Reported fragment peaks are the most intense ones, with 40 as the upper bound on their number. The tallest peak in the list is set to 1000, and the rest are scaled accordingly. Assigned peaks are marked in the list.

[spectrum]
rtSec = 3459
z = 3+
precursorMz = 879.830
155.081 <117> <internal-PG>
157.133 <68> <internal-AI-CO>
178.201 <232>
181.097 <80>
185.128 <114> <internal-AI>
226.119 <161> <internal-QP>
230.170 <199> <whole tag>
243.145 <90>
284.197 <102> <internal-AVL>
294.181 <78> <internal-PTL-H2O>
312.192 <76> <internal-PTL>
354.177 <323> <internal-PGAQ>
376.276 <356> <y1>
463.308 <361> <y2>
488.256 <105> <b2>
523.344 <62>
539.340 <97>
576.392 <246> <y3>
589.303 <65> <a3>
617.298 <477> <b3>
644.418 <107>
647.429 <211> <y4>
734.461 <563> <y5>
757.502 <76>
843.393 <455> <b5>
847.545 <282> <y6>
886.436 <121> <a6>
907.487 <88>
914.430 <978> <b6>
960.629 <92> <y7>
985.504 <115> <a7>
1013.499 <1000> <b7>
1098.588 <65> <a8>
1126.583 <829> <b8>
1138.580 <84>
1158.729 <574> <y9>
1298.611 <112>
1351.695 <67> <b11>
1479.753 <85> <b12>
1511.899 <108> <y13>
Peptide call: (tmt)-EEEPEAVLPGAQPTLISAISK(tmt) (firm, 99%)
Calculated mass: 2636.4678 Da | Bond coverage: 15 of 20 | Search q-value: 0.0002 | Protein: Fatty acid synthase (Fasn, P19096) | Protein's organism: Mus musculus | Observed mass: 2636.468 Da

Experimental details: organism=Mus musculus. Sample details: run type: fraction series; material: liver; genotype: Hlcs floxed; time: 24 h fasted; tmt mix: eGFP-injected control and iCre-injected Hlcs liver knockout; fraction: 2. Cleaved with trypsin. Note that the data were acquired on Orbitrap Fusion Lumos with HCD fragmentation.